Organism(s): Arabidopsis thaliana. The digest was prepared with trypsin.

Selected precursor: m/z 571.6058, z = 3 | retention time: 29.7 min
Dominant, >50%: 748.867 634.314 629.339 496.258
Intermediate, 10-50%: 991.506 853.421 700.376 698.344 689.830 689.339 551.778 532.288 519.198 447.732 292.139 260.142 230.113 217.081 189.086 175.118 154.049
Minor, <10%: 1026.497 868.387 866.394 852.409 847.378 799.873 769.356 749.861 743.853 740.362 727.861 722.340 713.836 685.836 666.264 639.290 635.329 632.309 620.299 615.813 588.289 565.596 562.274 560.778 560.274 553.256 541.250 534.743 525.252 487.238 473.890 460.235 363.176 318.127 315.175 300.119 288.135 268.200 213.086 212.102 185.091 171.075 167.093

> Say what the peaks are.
{"y_1": 175.118, "y_4": 532.288, "y_5": 629.339, "y_5++": 315.175, "y_6": 700.376, "y_7++": 447.732, "y_8": 991.506, "y_8++": 496.258, "y_9++": 560.778, "y_10++": 634.314, "y_11++": 698.344, "y_12++": 748.867, "b_2": 217.081, "b_3": 318.127, "y_9-H2O++": 551.778, "y_11-H2O++": 689.339, "y_11-NH3++": 689.830, "b_3-H2O": 300.119, "a_2": 189.086, "parent-H2O+++": 565.596, "internal TQ-H2O": 212.102, "internal TQ": 230.113, "internal PH(cam)": 292.139, "internal PH(cam)A": 363.176}

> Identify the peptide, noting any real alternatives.
SETQFEPH(cam)APPPYR
Confidence: probable
Runners-up: none close